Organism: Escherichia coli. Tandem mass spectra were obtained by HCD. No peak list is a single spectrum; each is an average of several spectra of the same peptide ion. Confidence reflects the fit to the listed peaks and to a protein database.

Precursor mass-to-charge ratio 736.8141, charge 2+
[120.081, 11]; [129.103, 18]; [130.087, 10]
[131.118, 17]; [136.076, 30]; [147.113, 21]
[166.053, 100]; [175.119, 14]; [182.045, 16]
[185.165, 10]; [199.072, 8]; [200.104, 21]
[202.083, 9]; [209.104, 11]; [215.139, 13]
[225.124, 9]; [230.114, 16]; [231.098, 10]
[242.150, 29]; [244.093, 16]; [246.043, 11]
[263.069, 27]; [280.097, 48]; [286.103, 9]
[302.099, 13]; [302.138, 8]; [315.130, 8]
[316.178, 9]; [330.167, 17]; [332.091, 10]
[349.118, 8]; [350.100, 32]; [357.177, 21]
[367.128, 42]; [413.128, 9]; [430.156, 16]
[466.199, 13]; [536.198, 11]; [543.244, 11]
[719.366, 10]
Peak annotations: 166.053: y1 +M[+15.9949]; 280.097: y2 +N; 367.128: y3 +S; 466.199: y4 +V; 242.150: b2 +IQ; 357.177: b3 +D; 543.244: b5 +AD; 263.069: y2-NH3; 349.118: y3-H2O; 350.100: y3-NH3; 225.124: b2-NH3; 202.083: internal SN; 231.098: internal TE; 244.093: internal QD; 302.099: internal DAD; 302.138: internal ATE; 315.130: internal QDA; 330.167: internal TEV; 430.156: internal QDAD; 136.076: imm Y
Likeliest peptide: IQDADYATEVSNM[+15.9949] [firm]
Molecular formula: C60H93N15O26S | Monoisotopic mass: 1471.6137 Da | Matched intensity: 65% | From protein: Flagellin (fliC, P04949) | Location: 456-468 | Protein's organism: Escherichia coli | Order taken from the database: I1-Q2, A4-D5, Y6-E9